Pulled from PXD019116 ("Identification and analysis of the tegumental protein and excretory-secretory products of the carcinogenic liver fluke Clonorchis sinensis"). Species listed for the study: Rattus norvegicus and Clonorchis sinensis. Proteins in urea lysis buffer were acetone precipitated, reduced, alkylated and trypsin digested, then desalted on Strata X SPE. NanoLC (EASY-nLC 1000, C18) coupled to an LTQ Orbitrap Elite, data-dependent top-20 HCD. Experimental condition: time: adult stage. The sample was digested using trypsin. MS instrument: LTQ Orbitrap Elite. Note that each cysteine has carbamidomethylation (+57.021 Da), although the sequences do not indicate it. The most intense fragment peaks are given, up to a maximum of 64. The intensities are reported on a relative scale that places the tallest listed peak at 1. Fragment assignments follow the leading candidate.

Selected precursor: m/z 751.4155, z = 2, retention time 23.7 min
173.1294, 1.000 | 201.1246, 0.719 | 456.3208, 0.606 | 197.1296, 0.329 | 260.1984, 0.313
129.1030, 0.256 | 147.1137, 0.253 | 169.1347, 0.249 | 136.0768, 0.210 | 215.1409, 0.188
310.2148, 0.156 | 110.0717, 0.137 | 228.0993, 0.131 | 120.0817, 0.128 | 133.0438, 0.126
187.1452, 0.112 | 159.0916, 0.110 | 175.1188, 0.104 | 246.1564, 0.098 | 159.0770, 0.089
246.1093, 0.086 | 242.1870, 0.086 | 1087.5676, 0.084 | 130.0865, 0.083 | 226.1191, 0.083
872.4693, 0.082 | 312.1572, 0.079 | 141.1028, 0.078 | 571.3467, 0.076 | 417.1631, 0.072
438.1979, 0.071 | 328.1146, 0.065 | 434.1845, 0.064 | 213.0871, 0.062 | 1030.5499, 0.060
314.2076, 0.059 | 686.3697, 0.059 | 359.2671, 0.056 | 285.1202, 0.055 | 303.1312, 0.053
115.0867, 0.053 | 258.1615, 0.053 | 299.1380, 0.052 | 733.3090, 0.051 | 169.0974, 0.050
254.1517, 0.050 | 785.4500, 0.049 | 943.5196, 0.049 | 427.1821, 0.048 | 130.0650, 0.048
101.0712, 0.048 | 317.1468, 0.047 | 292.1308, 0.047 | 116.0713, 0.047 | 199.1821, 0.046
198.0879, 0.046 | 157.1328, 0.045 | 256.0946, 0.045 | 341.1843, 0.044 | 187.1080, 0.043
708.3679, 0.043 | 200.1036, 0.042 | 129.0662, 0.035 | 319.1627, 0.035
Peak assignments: 147.1137 y1 +K | 260.1984 y2 +L | 359.2671 y3 +V | 456.3208 y4 +P | 571.3467 y5 +D | 686.3697 y6 +D | 785.4500 y7 +V | 872.4693 y8 +S | 943.5196 y9 +A | 1030.5499 y10 +S | 1087.5676 y11 +G | 201.1246 b2 +SL | 314.2076 b3 +L | 129.1030 y1-H2O | 130.0865 y1-NH3 | 242.1870 y2-H2O | 173.1294 a2 | 159.0770 int(TG) | 169.0974 int(SV-H2O) | 169.1347 int(PV-CO) | 187.1080 int(SV) | 187.1452 int(LT-CO) | 197.1296 int(PV) | 213.0871 int(DP) | 215.1409 int(LT) | 228.0993 int(TGS-H2O) | 246.1093 int(TGS) | 303.1312 int(GSAS) | 310.2148 int(PVL) | 312.1572 int(DPV) | 317.1468 int(TGSA) | 328.1146 int(DDP) | 417.1631 int(SVDD) | 427.1821 int(VDDP)
Match: SLLTGSASVDDPVLK (confidence 0.99)
Chemical formula: C65H112N16O24; Calculated monoisotopic mass: 1500.8035 Da; Explained intensity: 73%; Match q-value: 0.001